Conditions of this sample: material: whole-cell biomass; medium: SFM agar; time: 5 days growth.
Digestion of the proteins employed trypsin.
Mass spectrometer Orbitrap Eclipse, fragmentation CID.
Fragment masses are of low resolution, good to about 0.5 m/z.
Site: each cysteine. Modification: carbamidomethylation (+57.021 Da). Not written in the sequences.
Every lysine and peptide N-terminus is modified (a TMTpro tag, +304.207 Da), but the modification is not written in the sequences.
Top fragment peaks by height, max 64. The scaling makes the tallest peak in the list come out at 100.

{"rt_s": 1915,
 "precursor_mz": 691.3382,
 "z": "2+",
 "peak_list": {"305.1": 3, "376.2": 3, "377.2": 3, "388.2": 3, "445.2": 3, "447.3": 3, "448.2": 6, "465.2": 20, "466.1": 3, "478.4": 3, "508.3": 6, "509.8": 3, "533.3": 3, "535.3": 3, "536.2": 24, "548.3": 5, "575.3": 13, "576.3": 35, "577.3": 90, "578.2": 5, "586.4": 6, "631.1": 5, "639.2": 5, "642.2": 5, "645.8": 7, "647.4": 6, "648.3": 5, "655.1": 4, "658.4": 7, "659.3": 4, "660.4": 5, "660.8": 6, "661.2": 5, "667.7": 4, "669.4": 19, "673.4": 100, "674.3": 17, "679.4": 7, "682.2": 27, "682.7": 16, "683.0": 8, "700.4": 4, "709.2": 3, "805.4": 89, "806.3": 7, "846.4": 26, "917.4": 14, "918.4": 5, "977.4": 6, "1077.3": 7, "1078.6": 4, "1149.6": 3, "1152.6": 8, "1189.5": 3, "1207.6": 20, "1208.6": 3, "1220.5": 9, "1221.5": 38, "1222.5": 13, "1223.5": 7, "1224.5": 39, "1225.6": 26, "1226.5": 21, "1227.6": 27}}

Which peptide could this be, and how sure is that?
{"CAPGDTATER": "high, 99%"}

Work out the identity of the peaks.
m/z 577.3: y5
m/z 805.4: b5
m/z 682.2: parent-H2O^2+
m/z 846.4: y8
m/z 536.2: b2
m/z 465.2: b1
m/z 1207.6: b9
m/z 917.4: y9
m/z 806.3: b5 isotope
m/z 508.3: a2
m/z 977.4: b7
m/z 578.2: y5 isotope
m/z 918.4: y9 isotope
m/z 388.2: y3-NH3
m/z 466.1: b1 isotope
m/z 1189.5: b9-H2O
m/z 1208.6: b9 isotope